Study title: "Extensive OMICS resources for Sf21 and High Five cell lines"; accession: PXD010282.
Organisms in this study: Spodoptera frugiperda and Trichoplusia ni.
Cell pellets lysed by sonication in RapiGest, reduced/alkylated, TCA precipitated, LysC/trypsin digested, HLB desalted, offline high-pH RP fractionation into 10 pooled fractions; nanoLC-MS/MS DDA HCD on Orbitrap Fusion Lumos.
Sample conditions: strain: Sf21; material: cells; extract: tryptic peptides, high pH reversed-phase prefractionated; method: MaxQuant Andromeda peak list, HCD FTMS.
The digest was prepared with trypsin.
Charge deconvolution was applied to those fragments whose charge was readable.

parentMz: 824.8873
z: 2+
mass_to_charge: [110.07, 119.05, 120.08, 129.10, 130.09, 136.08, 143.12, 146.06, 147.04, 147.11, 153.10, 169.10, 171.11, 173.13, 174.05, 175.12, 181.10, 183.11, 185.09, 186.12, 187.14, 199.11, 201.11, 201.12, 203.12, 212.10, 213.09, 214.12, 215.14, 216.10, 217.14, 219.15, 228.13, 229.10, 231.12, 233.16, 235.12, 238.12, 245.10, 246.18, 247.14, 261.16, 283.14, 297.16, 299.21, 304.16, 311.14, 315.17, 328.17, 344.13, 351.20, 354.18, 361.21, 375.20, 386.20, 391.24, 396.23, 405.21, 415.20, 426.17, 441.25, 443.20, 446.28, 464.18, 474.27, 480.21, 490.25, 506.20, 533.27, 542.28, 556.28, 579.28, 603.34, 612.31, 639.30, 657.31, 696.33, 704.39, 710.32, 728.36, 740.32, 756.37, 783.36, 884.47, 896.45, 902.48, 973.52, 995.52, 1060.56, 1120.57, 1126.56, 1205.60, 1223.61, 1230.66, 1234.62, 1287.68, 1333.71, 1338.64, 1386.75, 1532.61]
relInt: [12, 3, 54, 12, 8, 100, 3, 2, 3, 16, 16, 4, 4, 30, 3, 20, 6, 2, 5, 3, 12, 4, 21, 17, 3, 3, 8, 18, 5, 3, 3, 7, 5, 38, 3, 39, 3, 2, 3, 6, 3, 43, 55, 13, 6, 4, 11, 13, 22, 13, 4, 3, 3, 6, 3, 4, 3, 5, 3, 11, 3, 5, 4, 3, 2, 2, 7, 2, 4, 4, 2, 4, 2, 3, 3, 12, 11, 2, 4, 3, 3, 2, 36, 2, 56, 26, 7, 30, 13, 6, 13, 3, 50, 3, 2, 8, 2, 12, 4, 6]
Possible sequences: {"YFDPMVLSYQTER": "very high"}
Mods: none | Theoretical neutral mass: 1647.7603 Da | Precursor mass error: -0.1 ppm | Intensity explained: 59% | Cleavages seen: 11 of 12 | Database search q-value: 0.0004 | Measured neutral mass: 1647.760 Da | Order not fixed by the main ion series: Y1-F2
Assignments: immonium Y (136.08), y7 (896.45), a2 (283.14), immonium F (120.08), y10 (1223.61), internal-PM (229.10), y6 (783.36), internal-LS-CO (173.13), y8 (995.52), internal-PMV (328.17), internal-PM-CO (201.11), y1 (175.12), internal-LS (201.12), internal-DPM (344.13), y9 (1126.56), y11 (1338.64), b2 (311.14), b3 (426.17), y5 (696.33), internal-DP (213.09), y3 (405.21), internal-DPMV (443.20), internal-DP-CO (185.09), y4 (533.27), y2 (304.16), internal-MV-CO (203.12), y10^2+ (612.31), internal-PMVL (441.25), internal-MV (231.12), y10-H2O (1205.60), internal-SYQT (480.21), internal-LS-H2O (183.11)